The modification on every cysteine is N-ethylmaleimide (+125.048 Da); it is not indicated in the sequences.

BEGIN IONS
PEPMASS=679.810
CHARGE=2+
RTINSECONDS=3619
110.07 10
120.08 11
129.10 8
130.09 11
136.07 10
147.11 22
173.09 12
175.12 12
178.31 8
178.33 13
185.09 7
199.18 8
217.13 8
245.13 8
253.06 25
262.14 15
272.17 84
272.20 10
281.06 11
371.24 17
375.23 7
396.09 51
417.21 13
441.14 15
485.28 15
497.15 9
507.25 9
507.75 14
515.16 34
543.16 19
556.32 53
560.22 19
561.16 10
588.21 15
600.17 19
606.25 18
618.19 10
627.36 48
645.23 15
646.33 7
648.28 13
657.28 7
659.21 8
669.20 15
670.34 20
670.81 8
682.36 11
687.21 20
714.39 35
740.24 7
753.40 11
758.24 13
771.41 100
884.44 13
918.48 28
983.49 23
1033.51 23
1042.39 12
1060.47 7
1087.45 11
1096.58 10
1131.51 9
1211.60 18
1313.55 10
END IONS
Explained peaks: 120.08 imm(F); 175.12 y1; 272.17 y2; 371.24 y3; 441.14 b3; 485.28 y4; 556.32 y5; 560.22 a4; 588.21 b4; 627.36 y6; 645.23 b5; 670.81 precursor-H2O^2; 714.39 y7; 753.40 y8-H2O; 771.41 y8; 918.48 y9; 1033.51 y10; 1087.45 b10
Ranking:
* CPDFGSAANVPR	99%
PTMs: only the fixed ones
Monoisotopic mass: 1357.6085 Da
From protein: Uncharacterized protein (AAT19DRAFT_12727, A0A2T0ACH6)
Location: 141-152
Neutral mass: 1357.605 Da
Residues whose order the peaks leave open: C1-P2

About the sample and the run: Organisms in this study: Yarrowia lipolytica and Rhodotorula toruloides. Experimental condition: strain: IFO0880; material: cells; method: label-free data-dependent acquisition, Orbitrap Fusion Lumos. The proteins were cleaved with trypsin. These are HCD spectra.